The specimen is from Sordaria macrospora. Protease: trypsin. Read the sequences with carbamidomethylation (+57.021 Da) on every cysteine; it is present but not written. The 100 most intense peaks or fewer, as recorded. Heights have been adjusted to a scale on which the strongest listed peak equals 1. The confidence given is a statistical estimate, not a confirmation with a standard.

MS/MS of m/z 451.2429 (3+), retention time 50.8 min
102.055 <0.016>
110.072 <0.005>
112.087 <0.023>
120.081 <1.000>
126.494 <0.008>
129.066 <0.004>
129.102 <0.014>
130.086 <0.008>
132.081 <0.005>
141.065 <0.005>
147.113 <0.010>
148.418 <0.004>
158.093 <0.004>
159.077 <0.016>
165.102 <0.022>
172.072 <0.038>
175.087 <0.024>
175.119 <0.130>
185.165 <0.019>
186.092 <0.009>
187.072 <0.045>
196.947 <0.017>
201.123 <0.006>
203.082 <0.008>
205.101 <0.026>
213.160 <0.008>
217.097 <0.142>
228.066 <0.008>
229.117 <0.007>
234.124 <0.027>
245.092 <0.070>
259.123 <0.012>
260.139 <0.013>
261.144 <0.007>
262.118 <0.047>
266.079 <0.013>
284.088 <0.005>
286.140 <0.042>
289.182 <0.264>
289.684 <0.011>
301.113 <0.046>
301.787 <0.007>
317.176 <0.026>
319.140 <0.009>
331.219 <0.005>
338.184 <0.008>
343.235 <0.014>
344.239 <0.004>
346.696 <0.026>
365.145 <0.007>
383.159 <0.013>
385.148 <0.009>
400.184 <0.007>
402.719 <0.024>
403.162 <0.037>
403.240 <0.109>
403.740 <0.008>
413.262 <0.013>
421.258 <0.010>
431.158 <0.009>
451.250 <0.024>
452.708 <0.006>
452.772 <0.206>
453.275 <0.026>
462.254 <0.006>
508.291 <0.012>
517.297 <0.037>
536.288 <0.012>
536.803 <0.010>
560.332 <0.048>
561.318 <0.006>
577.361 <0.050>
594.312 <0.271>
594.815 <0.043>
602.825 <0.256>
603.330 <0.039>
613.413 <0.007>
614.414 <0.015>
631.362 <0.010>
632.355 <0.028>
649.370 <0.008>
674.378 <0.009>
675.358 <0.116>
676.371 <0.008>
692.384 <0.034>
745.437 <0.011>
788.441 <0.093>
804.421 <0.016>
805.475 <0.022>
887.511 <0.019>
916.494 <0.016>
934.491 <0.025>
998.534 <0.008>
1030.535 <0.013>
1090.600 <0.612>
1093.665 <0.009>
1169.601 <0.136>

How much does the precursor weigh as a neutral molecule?
Computed: 1350.707 Da. Method: (m/z − 1.00728) × 3.

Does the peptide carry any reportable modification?
No modifications to list.

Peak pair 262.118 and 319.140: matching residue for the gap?
That is a gap of 57.022, so it matches glycine (G) (residue mass 57.021).

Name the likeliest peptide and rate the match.
  FNGEVLDFVRR (confidence 0.99)

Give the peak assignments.
102.06 E immonium | 112.09 R-NH3 immonium | 120.08 F immonium | 158.09 y1-NH3+ | 159.08 int(GE-CO) | 172.07 int(NG) | 175.12 y1+ | 185.17 int(VL-CO) | 187.07 int(GE) | 201.12 int(EV-CO) | 213.16 int(VL) | 229.12 int(EV) | 234.12 a2+ | 245.09 b2-NH3+ | 262.12 b2+ | 286.14 int(GEV) | 289.18 y4++ | 289.68 y4++ 13C | 301.11 int(NGE) | 319.14 b3+ | 331.22 y2+ | 338.18 y5-NH3++ | 346.70 y5++ | 400.18 int(NGEV) | 403.24 y6++ | 403.74 y6++ 13C | 413.26 y3-NH3+ | 431.16 b4-NH3+ | 508.29 y8-H2O++ | 517.30 y8++ | 536.80 y9-H2O++ | 560.33 y4-NH3+ | 577.36 y4+ | 594.31 y10-NH3++ | 594.82 y10-NH3++ 13C | 602.83 y10++ | 603.33 y10++ 13C | 674.38 y5-H2O+ | 675.36 y5-NH3+ | 692.38 y5+ | 788.44 y6-NH3+ | 805.48 y6+ | 887.51 y7-NH3+ | 1090.60 y9+

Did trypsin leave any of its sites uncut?
1 left uncut: after R10.

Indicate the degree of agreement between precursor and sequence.
The calculated m/z equals 451.2421; accordingly, the error equals +1.8 ppm.

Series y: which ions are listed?
y1, y2, y4, y5, y6, y8, y9 and y10.

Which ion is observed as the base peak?
At m/z 120.081: F immonium, corresponding to the immonium ion of phenylalanine.